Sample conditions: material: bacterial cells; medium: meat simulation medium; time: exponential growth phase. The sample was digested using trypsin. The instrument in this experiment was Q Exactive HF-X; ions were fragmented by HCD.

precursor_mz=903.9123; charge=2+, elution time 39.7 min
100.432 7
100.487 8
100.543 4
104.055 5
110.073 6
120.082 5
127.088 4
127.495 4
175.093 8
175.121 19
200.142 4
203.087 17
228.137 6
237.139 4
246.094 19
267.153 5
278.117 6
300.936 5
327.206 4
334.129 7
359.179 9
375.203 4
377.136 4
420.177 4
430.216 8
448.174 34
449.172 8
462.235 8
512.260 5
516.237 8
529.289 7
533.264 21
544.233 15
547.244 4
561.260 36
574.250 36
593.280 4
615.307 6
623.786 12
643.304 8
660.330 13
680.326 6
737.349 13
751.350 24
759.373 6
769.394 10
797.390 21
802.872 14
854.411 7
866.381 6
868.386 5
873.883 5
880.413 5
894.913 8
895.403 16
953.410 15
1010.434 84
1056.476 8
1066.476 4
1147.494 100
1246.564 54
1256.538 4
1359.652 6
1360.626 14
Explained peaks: [(104.055, "imm. M"), (110.073, "imm. H"), (175.093, "a2"), (175.121, "y1"), (200.142, "int. NI-CO"), (203.087, "b2"), (228.137, "int. NI"), (237.139, "int. VH"), (246.094, "int. MN"), (327.206, "int. NIV"), (334.129, "b3"), (359.179, "int. MNI"), (375.203, "y3"), (377.136, "int. MMN"), (420.177, "a4"), (448.174, "b4"), (462.235, "y4"), (533.264, "a5"), (544.233, "b5-NH3"), (561.260, "b5"), (574.250, "y11^2"), (593.280, "y5"), (623.786, "y12^2"), (643.304, "b6-NH3"), (660.330, "b6"), (680.326, "y13^2"), (737.349, "y14^2"), (751.350, "y7"), (769.394, "a7"), (797.390, "b7"), (802.872, "y15^2"), (854.411, "b8"), (866.381, "y8"), (868.386, "y16^2"), (894.913, "p-H2O^2"), (895.403, "p-NH3^2"), (953.410, "y9"), (1010.434, "y10"), (1056.476, "b10"), (1147.494, "y11"), (1246.564, "y12"), (1359.652, "y13")]
Possible peptides:
1. AMMNIVHGSDSAMSAER | 0.99
Mods: none
Molecular formula: C71H119N23O26S3
Calculated mass: 1805.7859 Da
Precursor mass error: +13.4 ppm
Bond coverage: 14 of 16
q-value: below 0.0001
Precursor neutral mass: 1805.810 Da
Residues whose order the peaks leave open: S11-A12, A15-E16